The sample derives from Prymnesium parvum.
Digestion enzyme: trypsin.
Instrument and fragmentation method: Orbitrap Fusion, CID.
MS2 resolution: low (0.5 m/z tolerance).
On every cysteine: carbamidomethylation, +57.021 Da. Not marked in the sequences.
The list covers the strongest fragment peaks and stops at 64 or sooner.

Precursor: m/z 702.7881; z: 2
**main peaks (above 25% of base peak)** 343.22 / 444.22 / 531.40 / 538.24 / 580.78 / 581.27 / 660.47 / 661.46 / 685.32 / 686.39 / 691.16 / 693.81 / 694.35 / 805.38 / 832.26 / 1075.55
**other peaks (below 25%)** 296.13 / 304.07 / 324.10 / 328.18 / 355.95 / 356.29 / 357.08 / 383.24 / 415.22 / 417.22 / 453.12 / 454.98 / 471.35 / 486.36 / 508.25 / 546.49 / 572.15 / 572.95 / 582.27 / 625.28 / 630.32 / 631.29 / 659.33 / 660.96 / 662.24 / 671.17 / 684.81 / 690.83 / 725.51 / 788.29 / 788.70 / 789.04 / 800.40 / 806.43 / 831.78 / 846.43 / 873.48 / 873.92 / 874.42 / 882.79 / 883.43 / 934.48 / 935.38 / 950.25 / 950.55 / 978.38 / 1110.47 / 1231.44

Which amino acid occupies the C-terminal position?
R, that is, arginine.

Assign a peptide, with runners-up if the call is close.
EDPEEGSDEIER (firm, 99%)

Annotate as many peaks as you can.
y2 +ER at 304.07 | y3 +I at 417.22 | y4 +E at 546.49 | y7 +GSD at 805.38 | y8 +E at 934.48 | y10 2+ +PE at 580.78 | b4 at 471.35 | b3-H2O at 324.10 | b4-H2O at 453.12 | parent-H2O 2+ at 693.81 | y7 iso1 at 806.43 | y8 iso1 at 935.38

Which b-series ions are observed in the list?
b4.